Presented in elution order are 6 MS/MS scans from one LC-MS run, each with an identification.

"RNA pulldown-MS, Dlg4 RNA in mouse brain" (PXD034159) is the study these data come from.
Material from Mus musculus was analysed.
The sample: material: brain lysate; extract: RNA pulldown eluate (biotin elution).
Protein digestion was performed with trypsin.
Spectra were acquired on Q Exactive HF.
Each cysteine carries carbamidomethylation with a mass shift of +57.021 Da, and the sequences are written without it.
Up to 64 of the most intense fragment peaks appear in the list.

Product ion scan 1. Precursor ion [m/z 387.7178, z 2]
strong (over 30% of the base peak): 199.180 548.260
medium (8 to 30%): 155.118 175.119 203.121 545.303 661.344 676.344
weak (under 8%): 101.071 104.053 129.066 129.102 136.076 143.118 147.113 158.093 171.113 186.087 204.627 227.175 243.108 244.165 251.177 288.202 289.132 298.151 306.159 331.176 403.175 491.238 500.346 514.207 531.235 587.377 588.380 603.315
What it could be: {"IIGANMR": "confident, 99%"}
Ions assigned: 175.119 [y1], 306.159 [y2], 491.238 [y4], 548.260 [y5], 661.344 [y6], 331.176 [y6(2+)], 227.175 [b2], 158.093 [y1-NH3], 289.132 [y2-NH3], 403.175 [y3-NH3], 531.235 [y5-NH3], 199.180 [a2], 101.071 [internal GA-CO], 129.066 [internal GA], 143.118 [internal IG-CO], 171.113 [internal IG], 186.087 [internal AN], 243.108 [internal GAN], 104.053 [immonium M]

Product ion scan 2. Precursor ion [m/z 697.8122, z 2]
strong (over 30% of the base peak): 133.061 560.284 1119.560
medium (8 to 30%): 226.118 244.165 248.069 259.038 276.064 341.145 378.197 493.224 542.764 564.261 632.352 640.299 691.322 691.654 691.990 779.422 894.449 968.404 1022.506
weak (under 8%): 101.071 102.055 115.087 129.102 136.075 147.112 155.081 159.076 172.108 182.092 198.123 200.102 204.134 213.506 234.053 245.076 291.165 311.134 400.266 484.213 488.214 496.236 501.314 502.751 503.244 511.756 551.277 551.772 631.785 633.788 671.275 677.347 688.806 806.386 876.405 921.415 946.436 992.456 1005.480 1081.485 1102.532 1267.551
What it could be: {"DCPQDFMTRPK": "confident, 99%"}
Ions assigned: 147.112 [y1], 244.165 [y2], 400.266 [y3], 501.314 [y4], 632.352 [y5], 779.422 [y6], 894.449 [y7], 1022.506 [y8], 511.756 [y8(2+)], 1119.560 [y9], 560.284 [y9(2+)], 640.299 [y10(2+)], 276.064 [b2], 129.102 [y1-H2O], 1005.480 [y8-NH3], 502.751 [y8-H2O(2+)], 503.244 [y8-NH3(2+)], 1102.532 [y9-NH3], 551.277 [y9-H2O(2+)], 551.772 [y9-NH3(2+)], 631.785 [y10-NH3(2+)], 248.069 [a2], 688.806 [prec-H2O(2+)], 198.123 [internal PQ-CO], 226.118 [internal PQ], 341.145 [internal PQD], 488.214 [internal PQDF], 101.071 [immonium Q]

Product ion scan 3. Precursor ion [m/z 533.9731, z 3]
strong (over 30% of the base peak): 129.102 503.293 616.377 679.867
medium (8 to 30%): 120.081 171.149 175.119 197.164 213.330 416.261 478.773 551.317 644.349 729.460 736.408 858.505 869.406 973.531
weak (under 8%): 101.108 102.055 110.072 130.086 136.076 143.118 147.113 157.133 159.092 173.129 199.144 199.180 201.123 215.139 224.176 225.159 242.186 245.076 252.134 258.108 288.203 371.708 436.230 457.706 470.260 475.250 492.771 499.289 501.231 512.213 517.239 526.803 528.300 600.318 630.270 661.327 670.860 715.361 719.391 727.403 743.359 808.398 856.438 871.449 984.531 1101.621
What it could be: {"KLAGEKDELLSQIR": "confident, 99%"}
Ions assigned: 175.119 [y1], 288.203 [y2], 416.261 [y3], 503.293 [y4], 616.377 [y5], 729.460 [y6], 858.505 [y7], 973.531 [y8], 1101.621 [y9], 551.317 [y9(2+)], 644.349 [y11(2+)], 679.867 [y12(2+)], 736.408 [y13(2+)], 242.186 [b2], 499.289 [b5], 371.708 [b7(2+)], 871.449 [b8], 436.230 [b8(2+)], 984.531 [b9], 492.771 [b9(2+)], 670.860 [y12-H2O(2+)], 727.403 [y13-H2O(2+)], 224.176 [b2-H2O], 225.159 [b2-NH3], 101.108 [a1], 528.300 [prec-NH3(3+)], 173.129 [internal LS-CO], 201.123 [internal LS], 245.076 [internal DE], 258.108 [internal AGE], 102.055 [immonium E]

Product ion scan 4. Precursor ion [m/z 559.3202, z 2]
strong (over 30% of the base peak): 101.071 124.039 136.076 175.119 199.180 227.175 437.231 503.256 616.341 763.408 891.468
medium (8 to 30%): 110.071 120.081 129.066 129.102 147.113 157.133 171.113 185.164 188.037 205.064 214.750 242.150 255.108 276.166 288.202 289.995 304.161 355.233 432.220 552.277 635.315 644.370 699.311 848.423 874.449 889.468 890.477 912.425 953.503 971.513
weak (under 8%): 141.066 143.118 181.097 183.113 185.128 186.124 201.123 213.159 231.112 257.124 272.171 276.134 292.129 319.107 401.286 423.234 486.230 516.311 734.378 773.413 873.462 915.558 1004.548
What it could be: {"IIQFIAQER": "confident, 99%"}
Ions assigned: 175.119 [y1], 304.161 [y2], 432.220 [y3], 503.256 [y4], 616.341 [y5], 763.408 [y6], 891.468 [y7], 1004.548 [y8], 227.175 [b2], 355.233 [b3], 486.230 [y4-NH3], 873.462 [y7-H2O], 437.231 [y7-H2O(2+)], 199.180 [a2], 157.133 [internal IA-CO], 185.128 [internal IA], 276.134 [internal QF], 101.071 [immonium Q], 120.081 [immonium F]
Probably co-isolated: IGAGDYQPTEQDILR (3+, m/z 559.28): 171.113 [b2], 242.150 [b3], 288.202 [y2], 401.286 [y3], 516.311 [y4], 644.370 [y5], 773.413 [y6], 971.513 [y8]

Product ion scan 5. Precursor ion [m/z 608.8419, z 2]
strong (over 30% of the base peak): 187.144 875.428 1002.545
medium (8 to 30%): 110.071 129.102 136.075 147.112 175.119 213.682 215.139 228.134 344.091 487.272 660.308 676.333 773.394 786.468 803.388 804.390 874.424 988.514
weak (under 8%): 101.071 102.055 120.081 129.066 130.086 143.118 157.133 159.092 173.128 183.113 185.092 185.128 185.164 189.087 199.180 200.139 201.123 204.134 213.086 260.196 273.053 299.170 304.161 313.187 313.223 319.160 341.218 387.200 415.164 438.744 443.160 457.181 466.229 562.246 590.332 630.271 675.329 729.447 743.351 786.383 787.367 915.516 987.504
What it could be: {"TISEGENLLLK": "confident, 99%"}
Ions assigned: 147.112 [y1], 260.196 [y2], 729.447 [y6], 786.468 [y7], 915.516 [y8], 1002.545 [y9], 215.139 [b2], 129.102 [y1-H2O], 130.086 [y1-NH3], 187.144 [a2], 102.055 [immonium E]
Probably co-isolated: AGVLAQLEEER (2+, m/z 607.82): 129.066 [b2], 175.119 [y1], 228.134 [b3], 304.161 [y2], 341.218 [b4], 562.246 [y4], 675.329 [y5], 803.388 [y6], 874.424 [y7], 987.504 [y8]

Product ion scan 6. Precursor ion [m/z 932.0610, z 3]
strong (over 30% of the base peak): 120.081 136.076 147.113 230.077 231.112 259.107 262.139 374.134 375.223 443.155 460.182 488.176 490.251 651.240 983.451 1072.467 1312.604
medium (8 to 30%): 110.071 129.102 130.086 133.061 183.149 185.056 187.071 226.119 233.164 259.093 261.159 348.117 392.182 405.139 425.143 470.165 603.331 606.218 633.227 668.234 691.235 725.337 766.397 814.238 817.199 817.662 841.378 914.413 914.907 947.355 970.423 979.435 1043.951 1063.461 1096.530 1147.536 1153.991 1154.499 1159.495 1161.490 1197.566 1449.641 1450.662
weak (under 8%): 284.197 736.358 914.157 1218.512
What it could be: {"(-17.03)-QFDNYGEEFTMHDTIGCYLDIDK": "confident, 99%"}
Ions assigned: 147.113 [y1], 262.139 [y2], 375.223 [y3], 490.251 [y4], 603.331 [y5], 766.397 [y6], 983.451 [y8], 1096.530 [y9], 1312.604 [y11], 725.337 [y12(2+)], 841.378 [y14(2+)], 914.907 [y15(2+)], 979.435 [y16(2+)], 1043.951 [y17(2+)], 1072.467 [y18(2+)], 1153.991 [y19(2+)], 259.107 [b2], 374.134 [b3], 488.176 [b4], 651.240 [b5], 129.102 [y1-H2O], 130.086 [y1-NH3], 970.423 [y16-H2O(2+)], 1063.461 [y18-H2O(2+)], 470.165 [b4-H2O], 633.227 [b5-H2O], 691.235 [b6-NH3], 231.112 [a2], 460.182 [a4], 187.071 [internal GE], 230.077 [internal DN], 259.093 [internal EE], 392.182 [internal YLD], 110.071 [immonium H], 120.081 [immonium F], 136.076 [immonium Y], 1154.499 [y19(2+) isotope]